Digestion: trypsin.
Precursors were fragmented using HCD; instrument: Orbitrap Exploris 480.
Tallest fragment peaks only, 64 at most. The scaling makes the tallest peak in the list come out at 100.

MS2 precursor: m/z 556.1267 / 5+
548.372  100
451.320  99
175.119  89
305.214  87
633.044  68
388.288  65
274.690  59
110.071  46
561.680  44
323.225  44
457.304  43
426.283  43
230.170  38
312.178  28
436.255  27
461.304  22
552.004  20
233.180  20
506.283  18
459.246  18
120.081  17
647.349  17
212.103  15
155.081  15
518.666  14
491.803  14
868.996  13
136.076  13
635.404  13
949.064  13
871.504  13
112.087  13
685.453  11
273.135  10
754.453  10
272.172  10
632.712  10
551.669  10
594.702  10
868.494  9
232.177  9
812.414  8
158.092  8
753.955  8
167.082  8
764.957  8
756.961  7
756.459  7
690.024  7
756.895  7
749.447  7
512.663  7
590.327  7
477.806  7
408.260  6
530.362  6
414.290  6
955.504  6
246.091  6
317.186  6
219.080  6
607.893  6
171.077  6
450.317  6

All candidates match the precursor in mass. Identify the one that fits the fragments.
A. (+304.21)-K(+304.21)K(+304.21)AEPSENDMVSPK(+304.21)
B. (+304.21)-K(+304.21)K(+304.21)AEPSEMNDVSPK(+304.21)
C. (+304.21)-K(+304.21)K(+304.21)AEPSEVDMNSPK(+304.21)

The answer is C. The counts of b and y ions that match are 9 for A, 9 for B and 13 for C.

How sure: 99%
Annotation: y1 (451.32); y2 (548.37); y2^2 (274.69); y3 (635.40); y4 (749.45); b3^3 (414.29); b4^2 (685.45); b4^3 (457.30); b6^3 (518.67); b7^3 (561.68); b8^3 (594.70); b9^2 (949.06); b9^3 (633.04); y2-H2O (530.36); intact tag (305.21)